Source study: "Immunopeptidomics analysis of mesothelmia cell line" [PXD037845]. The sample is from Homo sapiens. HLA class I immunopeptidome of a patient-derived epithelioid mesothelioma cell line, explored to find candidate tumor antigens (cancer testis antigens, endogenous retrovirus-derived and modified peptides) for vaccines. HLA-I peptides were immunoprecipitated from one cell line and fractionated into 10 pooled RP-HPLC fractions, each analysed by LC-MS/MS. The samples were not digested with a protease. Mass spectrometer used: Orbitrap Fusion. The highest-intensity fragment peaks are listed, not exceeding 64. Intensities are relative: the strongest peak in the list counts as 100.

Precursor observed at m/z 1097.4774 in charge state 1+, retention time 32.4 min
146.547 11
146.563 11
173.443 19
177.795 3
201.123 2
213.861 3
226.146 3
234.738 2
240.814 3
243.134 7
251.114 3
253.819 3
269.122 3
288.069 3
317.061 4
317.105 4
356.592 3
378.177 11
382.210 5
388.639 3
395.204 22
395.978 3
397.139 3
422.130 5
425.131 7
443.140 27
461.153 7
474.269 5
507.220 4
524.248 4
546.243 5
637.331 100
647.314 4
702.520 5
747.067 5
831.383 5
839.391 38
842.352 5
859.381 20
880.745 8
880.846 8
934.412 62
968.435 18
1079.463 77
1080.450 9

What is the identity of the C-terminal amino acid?
Tyrosine, Y.

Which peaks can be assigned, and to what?
243.134: internal LE; 395.204: y3; 443.140: b4-H2O; 461.153: b4; 507.220: y4-NH3; 524.248: y4; 637.331: y5; 831.383: a7; 839.391: y7; 842.352: b7-NH3; 859.381: b7; 968.435: y8; 1079.463: p-H2O; 1080.450: p-NH3

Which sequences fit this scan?
EESDLERGY - near certain

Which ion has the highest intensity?
The peak at m/z 637.331 is assigned to y5, which represents the last 5 residues (LERGY), charge 1+.

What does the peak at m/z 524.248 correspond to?
m/z 524.248, ion y4, the last 4 residues (ERGY), charge 1+.

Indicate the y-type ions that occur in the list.
y3, y4, y5, y7 and y8.